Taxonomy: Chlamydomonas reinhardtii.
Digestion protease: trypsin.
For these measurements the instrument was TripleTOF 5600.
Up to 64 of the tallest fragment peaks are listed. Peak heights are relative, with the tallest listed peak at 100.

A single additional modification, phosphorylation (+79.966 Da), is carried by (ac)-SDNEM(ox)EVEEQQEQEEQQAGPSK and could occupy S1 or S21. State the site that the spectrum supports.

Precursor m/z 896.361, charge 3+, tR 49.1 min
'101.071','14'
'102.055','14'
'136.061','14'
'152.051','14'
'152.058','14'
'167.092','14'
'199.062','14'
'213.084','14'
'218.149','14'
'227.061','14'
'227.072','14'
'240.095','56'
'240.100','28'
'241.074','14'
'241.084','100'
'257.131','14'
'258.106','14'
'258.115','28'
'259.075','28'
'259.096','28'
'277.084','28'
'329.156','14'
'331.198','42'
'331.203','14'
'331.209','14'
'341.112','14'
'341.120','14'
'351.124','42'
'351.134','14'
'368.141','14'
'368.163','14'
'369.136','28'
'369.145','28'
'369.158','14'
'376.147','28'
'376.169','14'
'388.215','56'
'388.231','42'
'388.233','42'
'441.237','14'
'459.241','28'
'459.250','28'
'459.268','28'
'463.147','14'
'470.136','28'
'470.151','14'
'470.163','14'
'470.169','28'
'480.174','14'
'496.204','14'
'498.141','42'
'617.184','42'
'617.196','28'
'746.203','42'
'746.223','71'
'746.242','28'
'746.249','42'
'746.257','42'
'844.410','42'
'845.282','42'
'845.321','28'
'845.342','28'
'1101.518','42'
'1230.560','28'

Fits S1, not S21: y3+ at 331.198, y4+ at 388.215 and y8+ at 844.410. Answer: S1 ((ac)-S(ph)DNEM(ox)EVEEQQEQEEQQAGPSK).

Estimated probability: 99%
Peak annotations: 101.071 = immonium Q | 102.055 = immonium E | 331.198 = y3+ | 341.112 = b3-H3PO4+ | 388.215 = y4+ | 459.250 = y5+ | 470.151 = b4-H3PO4+ | 617.184 = b5-H3PO4+ | 746.223 = b6-H3PO4+ | 844.410 = y8+ | 845.282 = b7-H3PO4+ | 1101.518 = y10+ | 1230.560 = y11+